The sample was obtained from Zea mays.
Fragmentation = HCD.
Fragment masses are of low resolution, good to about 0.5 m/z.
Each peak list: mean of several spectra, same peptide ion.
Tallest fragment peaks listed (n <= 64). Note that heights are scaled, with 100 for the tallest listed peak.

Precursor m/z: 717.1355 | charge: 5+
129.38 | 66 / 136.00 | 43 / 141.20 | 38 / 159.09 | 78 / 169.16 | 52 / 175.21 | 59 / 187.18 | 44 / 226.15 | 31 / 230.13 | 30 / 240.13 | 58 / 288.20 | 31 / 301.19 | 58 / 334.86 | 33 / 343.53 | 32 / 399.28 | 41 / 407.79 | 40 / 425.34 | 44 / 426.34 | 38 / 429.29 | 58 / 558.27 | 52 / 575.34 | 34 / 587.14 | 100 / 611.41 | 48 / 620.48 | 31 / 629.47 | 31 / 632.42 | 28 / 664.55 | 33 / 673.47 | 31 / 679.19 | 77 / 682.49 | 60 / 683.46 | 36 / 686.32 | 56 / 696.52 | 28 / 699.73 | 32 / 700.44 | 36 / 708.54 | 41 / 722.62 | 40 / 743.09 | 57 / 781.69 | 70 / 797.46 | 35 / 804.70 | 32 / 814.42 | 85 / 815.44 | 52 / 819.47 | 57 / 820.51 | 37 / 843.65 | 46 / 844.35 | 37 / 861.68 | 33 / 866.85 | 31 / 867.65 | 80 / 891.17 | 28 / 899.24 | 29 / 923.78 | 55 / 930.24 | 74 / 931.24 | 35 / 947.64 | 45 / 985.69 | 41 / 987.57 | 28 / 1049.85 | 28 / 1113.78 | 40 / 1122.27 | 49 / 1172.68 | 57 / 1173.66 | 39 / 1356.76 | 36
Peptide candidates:
1. YHQEQQPAAWVQQQHDYSPSPQQ(deam)HAWHLR | 30%
2. YHQEQQPAAWVQQQHDYSPSPQ(deam)QHAWHLR | 30%
3. YHQEQQPAAWVQ(deam)QQHDYSPSPQQHAWHLR | 10%
4. YHQEQQPAAWVQQ(deam)QHDYSPSPQQHAWHLR | 10%
5. none of these | 20%
Peak assignments for the leading candidate: imm. Y 136.00; imm. W 159.09; y1 175.21; y2 288.20; b2 301.19; b6^2 407.79; y3 425.34; b3 429.29; b4 558.27; y14^3 575.34; y4 611.41; b10^2 620.48; y5 682.49; b5 686.32; b6 814.42; b6 M+1 815.44; y6 819.47; y6 M+1 820.51; y21^3 867.65; y22^3 891.17; y23^3 923.78; y17-H2O^2 1049.85; y9 1173.66